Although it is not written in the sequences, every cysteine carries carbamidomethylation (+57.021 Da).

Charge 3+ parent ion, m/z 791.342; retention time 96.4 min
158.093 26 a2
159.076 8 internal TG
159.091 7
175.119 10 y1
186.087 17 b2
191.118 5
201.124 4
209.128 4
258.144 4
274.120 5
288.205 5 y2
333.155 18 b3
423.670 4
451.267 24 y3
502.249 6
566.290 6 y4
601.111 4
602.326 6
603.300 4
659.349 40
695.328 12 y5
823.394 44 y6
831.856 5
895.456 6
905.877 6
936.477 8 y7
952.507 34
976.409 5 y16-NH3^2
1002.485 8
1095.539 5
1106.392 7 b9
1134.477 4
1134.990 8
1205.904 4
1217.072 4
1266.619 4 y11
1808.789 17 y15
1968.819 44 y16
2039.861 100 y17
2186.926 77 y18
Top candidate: NAFACFDEEATGTIQEDYLR plus a sodium ion in place of a proton (+21.982 Da), site not determined 0.90

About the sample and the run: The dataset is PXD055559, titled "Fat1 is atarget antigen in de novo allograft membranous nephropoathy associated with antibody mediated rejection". Origin (species): Homo sapiens. The sample: material: kidney allograft glomeruli (laser-microdissected, FFPE). Digestion was done with trypsin. The instrument was Q Exactive.